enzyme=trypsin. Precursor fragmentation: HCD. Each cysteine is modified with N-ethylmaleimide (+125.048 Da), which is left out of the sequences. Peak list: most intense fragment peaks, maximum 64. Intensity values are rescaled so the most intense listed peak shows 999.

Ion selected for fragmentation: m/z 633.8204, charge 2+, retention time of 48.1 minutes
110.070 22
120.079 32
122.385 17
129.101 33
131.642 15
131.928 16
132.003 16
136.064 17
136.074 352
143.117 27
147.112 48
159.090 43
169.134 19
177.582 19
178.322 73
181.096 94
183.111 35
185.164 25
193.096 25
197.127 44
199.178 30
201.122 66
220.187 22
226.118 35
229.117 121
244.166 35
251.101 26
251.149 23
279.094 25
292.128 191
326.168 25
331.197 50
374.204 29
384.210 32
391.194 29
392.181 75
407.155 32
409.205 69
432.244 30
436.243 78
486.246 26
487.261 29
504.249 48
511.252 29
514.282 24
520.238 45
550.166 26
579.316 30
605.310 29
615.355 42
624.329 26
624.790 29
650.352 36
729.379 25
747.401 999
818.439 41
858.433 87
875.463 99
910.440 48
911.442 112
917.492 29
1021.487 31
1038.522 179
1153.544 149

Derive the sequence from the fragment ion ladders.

The neutral mass of the precursor (m/z 633.8204, 2+) is 1265.626 Da.

y series, read from the C-terminus, beginning at water plus a proton (19.018):
y1 147.112: +128.094 = K
y2 244.166: +97.054 = P
y3 331.197: +87.031 = S
y4 432.244: +101.047 = T
y5 579.316: +147.072 = F
y6 650.352: +71.036 = A
y7 747.401: +97.049 = P
y8 875.463: +128.062 = Q
y9 1038.522: +163.059 = Y
y10 1153.544: +115.022 = D
Subtract the last y ion from the whole peptide (MH+): 113.09 = L/I

b ladder as read from the N-terminus, with a proton (1.007) as the base:
b2 229.117: +228.110 = a gap, perhaps D + L/I, or E + V, or M + P
b3 392.181: +163.064 = Y
b4 520.238: +128.057 = Q

Calculated mass 1265.629 Da; matched peptide IDYQPAFTSPK. The mass differences alone cannot distinguish L from I.

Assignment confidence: 0.99
Interpreted peaks: 120.079: immonium F, 129.101: y1-H2O, 136.074: immonium Y, 147.112: y1, 201.122: a2, 226.118: internal QP, 229.117: b2, 244.166: y2, 251.101: internal DY-CO, 279.094: internal DY, 292.128: internal YQ, 331.197: y3, 374.204: y7++, 392.181: b3, 407.155: internal DYQ, 432.244: y4, 511.252: y9-NH3++, 520.238: b4, 579.316: y5, 650.352: y6, 729.379: y7-H2O, 747.401: y7, 858.433: y8-NH3, 875.463: y8, 1021.487: y9-NH3, 1038.522: y9, 1153.544: y10